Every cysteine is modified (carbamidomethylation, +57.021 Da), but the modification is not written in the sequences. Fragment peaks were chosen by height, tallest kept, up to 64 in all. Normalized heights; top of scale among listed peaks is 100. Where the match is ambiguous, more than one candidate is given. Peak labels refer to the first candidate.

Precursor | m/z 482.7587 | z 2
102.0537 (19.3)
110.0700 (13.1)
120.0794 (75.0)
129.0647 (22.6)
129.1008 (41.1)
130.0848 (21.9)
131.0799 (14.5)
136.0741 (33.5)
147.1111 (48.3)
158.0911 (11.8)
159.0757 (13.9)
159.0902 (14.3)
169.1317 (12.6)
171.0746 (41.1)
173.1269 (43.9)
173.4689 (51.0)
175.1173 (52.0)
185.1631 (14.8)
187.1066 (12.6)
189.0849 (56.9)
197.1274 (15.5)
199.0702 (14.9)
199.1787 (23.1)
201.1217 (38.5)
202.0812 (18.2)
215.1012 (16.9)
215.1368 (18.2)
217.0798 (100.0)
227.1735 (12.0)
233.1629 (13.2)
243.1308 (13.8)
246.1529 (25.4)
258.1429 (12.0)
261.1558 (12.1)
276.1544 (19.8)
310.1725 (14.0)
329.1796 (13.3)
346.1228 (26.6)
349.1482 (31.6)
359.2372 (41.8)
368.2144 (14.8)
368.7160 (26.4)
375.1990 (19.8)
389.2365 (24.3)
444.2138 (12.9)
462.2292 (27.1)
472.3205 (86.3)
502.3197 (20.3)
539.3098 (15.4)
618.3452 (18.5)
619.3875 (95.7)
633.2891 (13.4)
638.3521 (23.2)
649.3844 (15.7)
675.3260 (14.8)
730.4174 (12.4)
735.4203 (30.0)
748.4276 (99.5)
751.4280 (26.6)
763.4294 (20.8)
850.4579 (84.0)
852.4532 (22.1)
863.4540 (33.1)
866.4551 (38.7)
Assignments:
- 175.12: y1 +R
- 246.15: y2 +A
- 359.24: y3 +L
- 472.32: y4 +L
- 619.39: y5 +F
- 748.43: y6 +E
- 863.45: y7 +D
- 217.08: b2 +TD
- 346.12: b3 +E
- 158.09: y1-NH3
- 730.42: y6-H2O
- 199.07: b2-H2O
- 189.08: a2
- 102.05: E immonium
- 120.08: F immonium
Hits: {"TDEFLLAR": "99%"}
Modified residues: none; Elemental formula: C43H69N11O14; Theoretical neutral mass: 963.5025 Da; Error: +0.3 ppm; Intensity explained: 40%; Bonds covered: 7 of 7; Precursor neutral mass: 963.503 Da; Residues whose order the peaks leave open: none
Likely interfering peptide: ISNFLLEK (2+), giving y1 147.11, b2 201.12, y2 276.15, y3 389.24, b4 462.23, y4 502.32, y5 649.38, y6 763.43, y7 850.46

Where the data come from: The biological source of the sample is Labeo rohita. The sample: material: intestine tissue; treatment: vehicle (PBS injection); time: 48 hours post infection. The digesting enzyme was trypsin. Which instrument and fragmentation? Orbitrap Fusion and HCD.